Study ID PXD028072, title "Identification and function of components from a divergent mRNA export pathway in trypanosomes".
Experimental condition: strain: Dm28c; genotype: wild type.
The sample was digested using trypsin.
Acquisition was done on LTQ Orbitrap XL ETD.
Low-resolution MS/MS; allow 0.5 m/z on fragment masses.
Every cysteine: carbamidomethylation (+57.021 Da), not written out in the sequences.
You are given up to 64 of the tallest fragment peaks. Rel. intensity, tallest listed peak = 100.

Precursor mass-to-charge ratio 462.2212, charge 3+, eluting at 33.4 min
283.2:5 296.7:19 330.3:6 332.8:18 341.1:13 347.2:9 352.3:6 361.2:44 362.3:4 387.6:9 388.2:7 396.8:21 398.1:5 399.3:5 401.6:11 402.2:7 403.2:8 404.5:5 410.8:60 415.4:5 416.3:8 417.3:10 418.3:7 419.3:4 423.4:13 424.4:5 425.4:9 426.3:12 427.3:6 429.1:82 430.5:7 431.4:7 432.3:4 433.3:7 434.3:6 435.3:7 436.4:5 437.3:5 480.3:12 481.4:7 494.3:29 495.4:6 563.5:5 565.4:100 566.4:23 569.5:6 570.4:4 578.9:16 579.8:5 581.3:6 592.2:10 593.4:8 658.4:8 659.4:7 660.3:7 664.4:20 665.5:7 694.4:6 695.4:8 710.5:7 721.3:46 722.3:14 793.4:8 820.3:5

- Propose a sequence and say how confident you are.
  HHSDDEVAAYIK
Confidence: 0.99
Next best: n/a

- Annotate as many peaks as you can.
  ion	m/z
y5	565.4
b7^2	410.8
b6	721.3
b6^2	361.2
y4	494.3
y5 13C	566.4
y6	664.4
b5^2	296.7
y6^2	332.8
b6 13C	722.3
y3	423.4
b5	592.2
y7	793.4
y6 13C	665.5
y4 13C	495.4
b7	820.3

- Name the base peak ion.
  The peak at m/z 565.4 comes from y5, that is, the last 5 residues (AAYIK), charge 1+.

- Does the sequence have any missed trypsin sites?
  None.